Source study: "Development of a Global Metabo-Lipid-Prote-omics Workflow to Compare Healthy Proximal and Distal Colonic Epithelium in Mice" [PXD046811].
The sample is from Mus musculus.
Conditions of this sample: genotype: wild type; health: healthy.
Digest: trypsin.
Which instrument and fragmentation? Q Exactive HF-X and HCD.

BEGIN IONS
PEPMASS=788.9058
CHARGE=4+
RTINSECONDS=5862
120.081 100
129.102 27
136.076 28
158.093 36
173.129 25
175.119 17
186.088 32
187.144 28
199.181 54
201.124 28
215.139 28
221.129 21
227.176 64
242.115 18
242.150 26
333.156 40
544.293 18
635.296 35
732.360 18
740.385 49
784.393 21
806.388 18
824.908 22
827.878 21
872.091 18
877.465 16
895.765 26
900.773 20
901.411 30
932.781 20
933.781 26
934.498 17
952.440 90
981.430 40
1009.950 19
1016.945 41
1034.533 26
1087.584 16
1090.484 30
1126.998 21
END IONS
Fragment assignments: y1-H2O+ 129.10, imm Y 136.08, a2+ 199.18, b2+ 227.18, y10++ 544.29, y26++++ 732.36, y7+ 740.39, parent-H2O++++ 784.39, y23+++ 872.09, y24+++ 895.77, b10+ 1087.58
Proposed sequence: LLIQAGYDVNIKDYDGWTPLHAAAHWGK - uncertain
Measured neutral mass: 3151.594 Da